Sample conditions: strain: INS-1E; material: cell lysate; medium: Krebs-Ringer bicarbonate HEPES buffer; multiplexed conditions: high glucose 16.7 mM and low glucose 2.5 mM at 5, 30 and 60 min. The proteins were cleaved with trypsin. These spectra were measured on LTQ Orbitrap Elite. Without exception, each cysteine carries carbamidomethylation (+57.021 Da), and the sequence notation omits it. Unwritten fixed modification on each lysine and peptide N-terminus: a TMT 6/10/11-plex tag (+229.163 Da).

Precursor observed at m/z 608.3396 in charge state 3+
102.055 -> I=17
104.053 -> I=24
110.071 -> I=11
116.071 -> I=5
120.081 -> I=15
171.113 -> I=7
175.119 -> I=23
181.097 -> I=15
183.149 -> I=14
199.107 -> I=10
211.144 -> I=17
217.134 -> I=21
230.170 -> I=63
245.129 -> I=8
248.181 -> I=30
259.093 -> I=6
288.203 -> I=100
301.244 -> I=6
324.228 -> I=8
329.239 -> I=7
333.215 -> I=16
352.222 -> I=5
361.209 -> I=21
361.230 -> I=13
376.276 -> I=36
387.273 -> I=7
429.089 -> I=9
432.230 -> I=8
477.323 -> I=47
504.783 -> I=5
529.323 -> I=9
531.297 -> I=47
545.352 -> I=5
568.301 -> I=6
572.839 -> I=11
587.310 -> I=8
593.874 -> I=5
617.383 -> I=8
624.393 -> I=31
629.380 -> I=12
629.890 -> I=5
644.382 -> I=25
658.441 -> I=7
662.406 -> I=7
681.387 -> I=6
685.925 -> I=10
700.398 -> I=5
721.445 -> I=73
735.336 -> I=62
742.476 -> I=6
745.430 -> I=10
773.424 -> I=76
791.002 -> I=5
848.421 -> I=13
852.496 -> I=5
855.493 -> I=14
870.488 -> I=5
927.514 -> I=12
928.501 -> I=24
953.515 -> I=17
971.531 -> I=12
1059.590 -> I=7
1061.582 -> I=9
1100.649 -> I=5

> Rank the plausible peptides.
VSDIEPTMPFTK
Probability: 99%

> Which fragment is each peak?
102.055 is immonium E, 104.053 is immonium M, 120.081 is immonium F, 230.170 is tag ion, 301.244 is a1, 329.239 is b1, 352.222 is y4-H2O^2, 361.230 is y4^2, 376.276 is y1, 477.323 is y2, 531.297 is b3, 624.393 is y3, 644.382 is b4, 721.445 is y4, 745.430 is a5, 773.424 is b5, 971.531 is b7

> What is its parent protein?
Presequence protease, mitochondrial (Pitrm1, A0A0G2K6D5), residues 561 to 572.

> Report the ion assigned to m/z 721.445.
For m/z 721.445, the assignment is y4: the last 4 residues (PFTK), charge 1+.